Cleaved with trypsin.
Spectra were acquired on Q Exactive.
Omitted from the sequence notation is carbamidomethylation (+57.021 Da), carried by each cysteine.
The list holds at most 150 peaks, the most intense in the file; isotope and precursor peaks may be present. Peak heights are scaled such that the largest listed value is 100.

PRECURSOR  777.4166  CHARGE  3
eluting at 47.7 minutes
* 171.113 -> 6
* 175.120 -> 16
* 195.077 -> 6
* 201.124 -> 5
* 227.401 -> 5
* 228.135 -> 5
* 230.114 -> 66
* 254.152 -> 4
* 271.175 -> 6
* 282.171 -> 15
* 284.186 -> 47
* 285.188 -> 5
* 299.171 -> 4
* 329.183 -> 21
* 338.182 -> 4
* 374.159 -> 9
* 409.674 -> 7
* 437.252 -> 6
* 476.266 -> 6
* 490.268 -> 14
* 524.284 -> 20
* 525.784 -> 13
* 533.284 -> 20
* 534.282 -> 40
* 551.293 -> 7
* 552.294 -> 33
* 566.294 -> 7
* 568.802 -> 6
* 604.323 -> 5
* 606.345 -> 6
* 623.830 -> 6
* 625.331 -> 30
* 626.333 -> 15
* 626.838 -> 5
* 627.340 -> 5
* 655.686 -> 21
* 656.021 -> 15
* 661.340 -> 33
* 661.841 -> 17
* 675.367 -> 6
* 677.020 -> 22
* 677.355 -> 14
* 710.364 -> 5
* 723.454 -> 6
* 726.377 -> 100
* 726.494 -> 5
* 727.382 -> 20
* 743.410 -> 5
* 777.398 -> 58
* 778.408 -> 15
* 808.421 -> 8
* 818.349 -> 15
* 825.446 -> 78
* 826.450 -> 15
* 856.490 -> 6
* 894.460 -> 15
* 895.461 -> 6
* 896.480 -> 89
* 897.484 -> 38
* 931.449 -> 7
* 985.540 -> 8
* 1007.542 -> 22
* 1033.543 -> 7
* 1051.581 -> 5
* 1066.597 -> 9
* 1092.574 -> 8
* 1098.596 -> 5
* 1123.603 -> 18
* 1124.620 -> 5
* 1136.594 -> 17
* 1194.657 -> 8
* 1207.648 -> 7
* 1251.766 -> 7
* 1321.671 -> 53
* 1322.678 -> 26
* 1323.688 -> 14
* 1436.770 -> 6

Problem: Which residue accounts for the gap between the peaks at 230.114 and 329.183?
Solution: Here the gap is 99.069, a match for valine (V) with its residue mass of 99.068.

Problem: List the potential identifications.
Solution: TQVVLSHELEAGGLAVTTSVYR
Estimated probability: 0.99
Close rivals: none

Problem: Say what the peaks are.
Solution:
171.113 int GL
175.120 y1
201.124 int LS
228.135 int QV
230.114 b2
299.171 int AGGL
329.183 b3
338.182 y2
437.252 y3
524.284 y4
568.802 b10++
604.323 b11++
623.830 b12-H2O++
625.331 y5
626.333 y5 isotope
627.340 y5 2nd isotope
661.340 b13++
661.841 b13++ isotope
710.364 y14-NH3++
726.377 y6
727.382 y6 isotope
808.421 y7-NH3
825.446 y7
826.450 y7 isotope
894.460 b8
895.461 b8 isotope
896.480 y8
897.484 y8 isotope
1007.542 b9
1066.597 y10
1123.603 y11
1136.594 b10
1194.657 y12
1207.648 b11
1321.671 b13
1322.678 b13 isotope
1323.688 b13 2nd isotope
1436.770 y14

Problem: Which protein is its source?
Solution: TonB dependent receptor (MXAN_5023, Q1D2E5), residues 360 to 381.